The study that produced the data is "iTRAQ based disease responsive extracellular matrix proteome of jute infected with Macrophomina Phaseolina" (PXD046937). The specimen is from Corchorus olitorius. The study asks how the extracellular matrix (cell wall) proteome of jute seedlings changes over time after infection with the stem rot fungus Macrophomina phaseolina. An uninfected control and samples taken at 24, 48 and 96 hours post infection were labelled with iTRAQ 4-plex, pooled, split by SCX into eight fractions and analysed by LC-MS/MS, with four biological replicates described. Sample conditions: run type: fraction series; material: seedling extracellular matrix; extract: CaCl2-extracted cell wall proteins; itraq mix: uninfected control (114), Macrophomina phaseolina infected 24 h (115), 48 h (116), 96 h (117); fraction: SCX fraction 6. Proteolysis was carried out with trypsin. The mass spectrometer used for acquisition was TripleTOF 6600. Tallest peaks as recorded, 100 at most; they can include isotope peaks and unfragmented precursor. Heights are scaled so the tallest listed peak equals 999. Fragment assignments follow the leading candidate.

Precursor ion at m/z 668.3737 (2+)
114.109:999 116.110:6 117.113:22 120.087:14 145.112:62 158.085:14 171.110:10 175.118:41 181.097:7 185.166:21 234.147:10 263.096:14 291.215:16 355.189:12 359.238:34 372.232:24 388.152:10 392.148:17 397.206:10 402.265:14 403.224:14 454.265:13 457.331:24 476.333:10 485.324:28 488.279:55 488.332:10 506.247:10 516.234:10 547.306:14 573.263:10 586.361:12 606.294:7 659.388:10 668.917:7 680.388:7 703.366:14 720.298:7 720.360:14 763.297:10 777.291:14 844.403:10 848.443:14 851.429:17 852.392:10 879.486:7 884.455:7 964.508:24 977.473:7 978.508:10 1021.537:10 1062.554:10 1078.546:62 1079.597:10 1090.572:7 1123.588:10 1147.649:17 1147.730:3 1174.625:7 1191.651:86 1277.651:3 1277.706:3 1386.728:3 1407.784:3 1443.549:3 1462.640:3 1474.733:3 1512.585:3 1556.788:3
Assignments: 114.11 reporter, 116.11 reporter, 117.11 reporter, 145.11 cleaved tag, 175.12 y1, 359.24 y3, 372.23 b3, 392.15 int FDE, 485.32 b4, 488.28 y4, 586.36 b5, 848.44 b7, 851.43 y7, 964.51 y8, 977.47 b8, 1021.54 y9, 1078.55 y10, 1090.57 b9
Match: [+144.1021]-IGGLTFDELAR (very high, 99%)
Formula: C57[13C]3H98N15[15N]O18
Precursor error: +0.9 ppm
Cleavages seen: 9 of 10
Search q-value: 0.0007